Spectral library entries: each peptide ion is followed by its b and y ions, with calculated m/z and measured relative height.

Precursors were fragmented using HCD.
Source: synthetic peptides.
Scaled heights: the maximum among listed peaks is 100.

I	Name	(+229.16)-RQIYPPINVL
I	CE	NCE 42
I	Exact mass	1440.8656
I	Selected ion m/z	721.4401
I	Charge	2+
Mass,intensity,assignment
132.102,2,y1
231.170,3,y2
386.271,8,b1
444.269,100,b5++
492.795,50,b6++
514.330,5,b2
549.337,12,b7++
606.359,19,b8++
627.414,7,b3
652.403,5,y6
790.477,15,b4
1097.667,2,b7
1211.710,5,b8

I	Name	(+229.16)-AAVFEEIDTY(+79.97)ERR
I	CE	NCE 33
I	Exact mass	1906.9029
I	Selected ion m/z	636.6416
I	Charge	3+
Mass,intensity,assignment
166.114,44,y2++
175.119,29,y1
230.635,11,y3++
301.207,12,b1
331.220,12,y2
352.150,4,y4++
372.244,21,b2
402.674,100,y5++
460.187,15,y6++
460.263,5,y3
471.313,75,b3
516.729,36,y7++
581.250,15,y8++
618.381,55,b4
645.772,3,y9++
703.292,13,y4
719.306,3,y10++
747.424,49,b5
768.840,2,y11++
804.340,22,y5
867.403,5,b12++
876.466,48,b6
919.367,34,y6
989.551,4,b7
1032.451,7,y7
1104.578,10,b8
1161.494,2,y8

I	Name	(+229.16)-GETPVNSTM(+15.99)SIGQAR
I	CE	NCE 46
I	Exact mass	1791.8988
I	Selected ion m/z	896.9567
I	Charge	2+
Mass,intensity,assignment
175.119,58,y1
246.156,11,y2
287.192,40,b1
374.215,4,y3
416.234,100,b2
431.236,17,y4
440.221,2,y8++
517.282,82,b3
544.320,29,y5
614.335,8,b4
631.352,21,y6
713.403,35,b5
827.446,26,b6
914.478,7,b7
1015.526,3,b8

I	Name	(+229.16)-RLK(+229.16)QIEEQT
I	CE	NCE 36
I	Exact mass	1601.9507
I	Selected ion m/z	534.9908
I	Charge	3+
Mass,intensity,assignment
120.066,29,y1
248.124,6,y2
386.271,5,b1
428.810,10,b3++
492.840,18,b4++
549.382,13,b5++
613.903,71,b6++
678.424,100,b7++
742.453,22,b8++

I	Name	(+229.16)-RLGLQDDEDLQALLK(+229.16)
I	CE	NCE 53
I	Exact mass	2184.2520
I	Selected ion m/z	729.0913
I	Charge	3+
Mass,intensity,assignment
193.639,12,b1++
278.692,13,b3++
335.234,7,b4++
376.276,100,y1
386.271,27,b1
399.263,14,b5++
456.777,55,b6++
489.360,57,y2
499.355,7,b2
514.290,90,b7++
556.377,9,b3
578.812,12,b8++
602.444,19,y3
636.325,43,b9++
669.461,14,b4
673.481,13,y4
797.519,4,b5
912.546,18,b6
1027.573,21,b7
1156.616,4,b8
1271.643,11,b9

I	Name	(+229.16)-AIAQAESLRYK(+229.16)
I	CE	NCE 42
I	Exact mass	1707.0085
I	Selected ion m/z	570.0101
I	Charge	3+
Mass,intensity,assignment
301.207,100,b1
348.224,5,y3++
376.276,67,y1
404.766,7,y4++
414.291,79,b2
448.282,51,y5++
485.328,76,b3
512.803,1,y6++
539.339,89,y2
548.322,6,y7++
585.346,11,b9++
612.351,11,y8++
613.387,79,b4
647.869,23,y9++
666.877,2,b10++
684.424,40,b5
695.440,3,y3
704.411,25,y10++
813.467,24,b6
895.556,7,y5
900.499,14,b7
1013.583,5,b8
1024.599,7,y6
1095.636,13,y7
1223.695,8,y8
1294.732,12,y9

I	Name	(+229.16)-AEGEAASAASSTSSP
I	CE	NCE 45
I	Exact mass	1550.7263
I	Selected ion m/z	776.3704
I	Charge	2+
Mass,intensity,assignment
116.071,40,y1
203.103,16,y2
301.207,25,b1
430.250,25,b2
487.271,13,b3
616.314,100,b4
687.351,97,b5
758.388,58,b6
845.420,54,b7
916.457,28,b8
987.494,12,b9
1074.526,3,b10

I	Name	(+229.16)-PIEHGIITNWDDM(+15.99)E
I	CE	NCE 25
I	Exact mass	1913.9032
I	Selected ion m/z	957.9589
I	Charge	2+
Mass,intensity,assignment
295.096,20,y2
410.123,18,y3
440.307,9,b2
495.303,7,b7++
525.150,16,y4
545.827,5,b8++
569.350,15,b3
602.848,26,b9++
695.888,29,b10++
706.409,32,b4
711.229,30,y5
753.401,66,b11++
763.430,9,b5
810.915,100,b12++
825.272,19,y6
876.514,43,b6
884.432,57,b13++
989.598,61,b7
1039.404,11,y8
1090.646,17,b8
1204.689,22,b9
1209.509,5,y10
1390.768,9,b10
1505.795,4,b11
1620.822,3,b12

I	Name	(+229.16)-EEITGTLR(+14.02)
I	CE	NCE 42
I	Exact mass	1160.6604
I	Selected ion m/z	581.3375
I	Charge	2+
Mass,intensity,assignment
189.135,100,y1
302.219,7,y2
359.213,32,b1
403.266,2,y3
488.255,57,b2
561.336,14,y5
601.339,32,b3
674.420,18,y6
702.387,17,b4
759.409,33,b5
803.462,18,y7
860.456,28,b6
973.540,5,b7